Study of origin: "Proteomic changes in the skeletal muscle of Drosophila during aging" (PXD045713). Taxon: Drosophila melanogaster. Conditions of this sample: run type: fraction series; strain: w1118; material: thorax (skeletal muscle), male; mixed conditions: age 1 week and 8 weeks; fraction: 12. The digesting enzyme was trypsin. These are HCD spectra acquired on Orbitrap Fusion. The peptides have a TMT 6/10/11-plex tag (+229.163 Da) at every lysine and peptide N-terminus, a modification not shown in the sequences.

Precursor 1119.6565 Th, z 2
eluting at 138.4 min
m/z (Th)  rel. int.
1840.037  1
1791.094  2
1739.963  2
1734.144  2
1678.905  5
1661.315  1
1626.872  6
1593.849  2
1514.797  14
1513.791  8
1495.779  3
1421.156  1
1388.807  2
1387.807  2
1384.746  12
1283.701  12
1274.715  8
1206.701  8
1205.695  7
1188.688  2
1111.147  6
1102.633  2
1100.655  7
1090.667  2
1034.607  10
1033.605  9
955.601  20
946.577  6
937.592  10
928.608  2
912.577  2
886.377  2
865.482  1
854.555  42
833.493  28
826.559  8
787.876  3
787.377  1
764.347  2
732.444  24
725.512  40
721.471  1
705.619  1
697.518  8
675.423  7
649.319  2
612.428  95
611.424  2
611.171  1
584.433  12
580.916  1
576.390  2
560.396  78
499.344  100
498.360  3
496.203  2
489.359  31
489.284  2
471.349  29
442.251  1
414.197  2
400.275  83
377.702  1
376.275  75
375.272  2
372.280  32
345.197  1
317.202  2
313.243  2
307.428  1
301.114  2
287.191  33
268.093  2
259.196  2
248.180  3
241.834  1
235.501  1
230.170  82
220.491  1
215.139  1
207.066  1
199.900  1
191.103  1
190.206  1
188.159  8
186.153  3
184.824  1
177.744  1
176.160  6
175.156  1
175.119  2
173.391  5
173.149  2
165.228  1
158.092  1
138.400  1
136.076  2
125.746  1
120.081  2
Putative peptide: GLVLLETYSSLTGDALK
Probability: 0.99
Formula: C96[13C]8H174N20[15N]2O31
Calculated mass: 2237.2924 Da
Share of listed intensity explained: 90%
Cleavages seen: 15 of 16
Observed mass: 2237.298 Da
Peak annotations: y1 (376.28), y2 (489.36), y3 (560.40), y4 (675.42), y5 (732.44), y6 (833.49), y7 (946.58), y8 (1033.61), y10 (1283.70), y11 (1384.75), y12 (1513.79), y13 (1626.87), y14 (1739.96), b1 (287.19), b2 (400.28), b3 (499.34), b4 (612.43), b5 (725.51), b6 (854.56), b7 (955.60), b9 (1205.70), b14 (1678.91), y9-H2O (1102.63), y12-H2O (1495.78), b7-H2O (937.59), b8-H2O (1100.66), b10-H2O (1274.72), b11-H2O (1387.81), a1 (259.20), a2 (372.28), a3 (471.35), a4 (584.43), a5 (697.52), a6 (826.56), p-NH3 2+ (1111.15), int. LT (215.14), immonium Y (136.08), whole tag (230.17), y8 isotope (1034.61), b9 isotope (1206.70), b11-H2O isotope (1388.81), y12 isotope (1514.80)